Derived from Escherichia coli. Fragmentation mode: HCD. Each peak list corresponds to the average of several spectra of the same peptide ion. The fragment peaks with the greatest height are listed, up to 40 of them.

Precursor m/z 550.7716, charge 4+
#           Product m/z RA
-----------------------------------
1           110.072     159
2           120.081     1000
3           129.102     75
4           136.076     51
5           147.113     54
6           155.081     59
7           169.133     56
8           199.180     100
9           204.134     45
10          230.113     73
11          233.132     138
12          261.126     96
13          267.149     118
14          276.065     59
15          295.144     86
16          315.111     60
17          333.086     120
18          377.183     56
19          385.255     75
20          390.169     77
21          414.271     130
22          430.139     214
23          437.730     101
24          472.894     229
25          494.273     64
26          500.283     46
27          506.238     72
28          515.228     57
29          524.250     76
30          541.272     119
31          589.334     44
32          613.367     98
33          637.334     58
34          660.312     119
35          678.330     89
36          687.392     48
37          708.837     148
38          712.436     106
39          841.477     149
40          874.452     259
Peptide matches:
- FFITGAFPGC[Carbamidomethyl]DIPVHHQEK (confidence 99%)
Formula: C102H146N26O27S
Calculated monoisotopic mass: 2199.0571 Da
Share of listed intensity explained: 71%
Backbone bonds with an ion: 9 of 18
Source protein: Glucose-1-phosphatase (agp, P19926)
Organism: Escherichia coli
Order not fixed by the main ion series: I3-A6, G9-D11, P13-V14, H16-E18
Fragment annotation: 120.08 immonium F | 874.45 y7 | 472.89 y12^3 | 430.14 internal PGC[Carbamidomethyl]D | 110.07 immonium H | 708.84 y12^2 | 333.09 internal GC[Carbamidomethyl]D | 541.27 y4 | 660.31 y11^2 | 267.15 a2 | 437.73 y7^2 | 678.33 y5 | 295.14 b2 | 524.25 y4-NH3 | 129.10 y1-H2O | 230.11 internal TGA | 494.27 y8^2 | 315.11 internal PGC[Carbamidomethyl] | 155.08 internal PG | 276.07 internal C[Carbamidomethyl]D | 637.33 b6 | 377.18 internal TGAF | 147.11 y1